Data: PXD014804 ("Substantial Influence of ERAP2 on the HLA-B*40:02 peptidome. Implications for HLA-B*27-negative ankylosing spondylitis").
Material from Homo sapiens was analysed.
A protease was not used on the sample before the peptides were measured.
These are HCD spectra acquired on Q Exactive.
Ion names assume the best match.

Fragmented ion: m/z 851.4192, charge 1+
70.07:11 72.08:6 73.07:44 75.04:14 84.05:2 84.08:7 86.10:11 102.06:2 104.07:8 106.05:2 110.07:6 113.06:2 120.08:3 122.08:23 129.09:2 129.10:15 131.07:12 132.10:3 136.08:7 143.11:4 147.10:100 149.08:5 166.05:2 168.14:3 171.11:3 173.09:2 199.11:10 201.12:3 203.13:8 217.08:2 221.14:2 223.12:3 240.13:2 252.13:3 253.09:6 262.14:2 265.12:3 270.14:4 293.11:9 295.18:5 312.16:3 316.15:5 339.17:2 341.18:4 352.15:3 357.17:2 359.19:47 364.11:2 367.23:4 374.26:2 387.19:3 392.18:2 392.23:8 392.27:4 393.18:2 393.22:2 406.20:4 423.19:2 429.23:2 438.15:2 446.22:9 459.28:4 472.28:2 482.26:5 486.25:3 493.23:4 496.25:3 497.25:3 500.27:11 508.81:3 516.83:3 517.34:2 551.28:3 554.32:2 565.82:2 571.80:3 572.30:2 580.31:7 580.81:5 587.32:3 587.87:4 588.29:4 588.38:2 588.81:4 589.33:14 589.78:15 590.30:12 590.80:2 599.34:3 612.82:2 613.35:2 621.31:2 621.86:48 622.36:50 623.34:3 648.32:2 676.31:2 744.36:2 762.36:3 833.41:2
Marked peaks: 166.05 = y1, 253.09 = y2, 352.15 = y3, 423.19 = y4, 217.08 = b2, 316.15 = b3, 429.23 = b4, 500.27 = b5, 599.34 = b6, 102.06 = y1-CH4SO, 482.26 = b5-H2O, 472.28 = a5, 833.41 = precursor-H2O, 72.08 = Imm-V, 86.10 = Imm-L/I
Best match: TDVLAVSM[+15.9949] 0.90
Modified residues: oxidation on M8; Formula: C35H62N8O14S; Theoretical neutral mass: 850.4106 Da; Explained intensity: 9%; Cleavages seen: 6 of 7; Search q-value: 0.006; Protein match: Integrator complex subunit 1 (INTS1, Q8N201); Measured neutral mass: 850.412 Da; Stretches of unproven order: T1-D2
Probably mixed in: YELSPTAA, charge 1, m/z 851.41; its peaks: 262.14 = y3, 293.11 = b2, 359.19 = y4, 406.20 = b3, 446.22 = y5, 493.23 = b4